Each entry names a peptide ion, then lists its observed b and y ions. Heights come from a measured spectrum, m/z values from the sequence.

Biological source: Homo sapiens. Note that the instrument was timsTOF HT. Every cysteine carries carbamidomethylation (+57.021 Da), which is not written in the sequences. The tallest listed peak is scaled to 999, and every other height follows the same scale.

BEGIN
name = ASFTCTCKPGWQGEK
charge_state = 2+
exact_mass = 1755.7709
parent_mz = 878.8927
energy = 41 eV
306.145 [999] "b3"
407.193 [520] "b4"
461.235 [268] "y4"
567.223 [317] "b5"
801.389 [317] "y7"
828.302 [203] "b7"
929.484 [317] "y8"
956.396 [276] "b8"
1110.471 [747] "b10"
1190.562 [357] "y10"
1350.593 [366] "y11"
END

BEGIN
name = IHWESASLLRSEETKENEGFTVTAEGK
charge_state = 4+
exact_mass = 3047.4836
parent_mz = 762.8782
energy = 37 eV
204.134 [551] "y2"
251.150 [264] "b2"
404.214 [296] "y4"
437.230 [512] "b3"
505.262 [871] "y5"
566.272 [735] "b4"
576.780 [687] "y11 2+"
604.330 [248] "y6"
705.349 [296] "y13 2+"
705.362 [480] "b12 2+"
705.378 [999] "y7"
769.884 [400] "b13 2+"
852.446 [767] "y8"
909.468 [296] "y9"
1038.510 [384] "y10"
1070.519 [871] "b18 2+"
1198.601 [368] "y22 2+"
1242.117 [503] "y23 2+"
1281.596 [280] "y12"
1306.638 [767] "y24 2+"
END

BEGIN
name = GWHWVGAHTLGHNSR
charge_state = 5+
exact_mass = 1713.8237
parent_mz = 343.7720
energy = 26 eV
262.151 [471] "y2"
285.641 [331] "y5 2+"
376.194 [999] "y3"
381.167 [191] "b3"
466.220 [409] "b8 2+"
513.253 [228] "y4"
525.265 [461] "y10 2+"
570.274 [404] "y5"
666.315 [305] "b5"
683.358 [481] "y6"
784.406 [197] "y7"
921.465 [274] "y8"
1148.592 [378] "y11"
END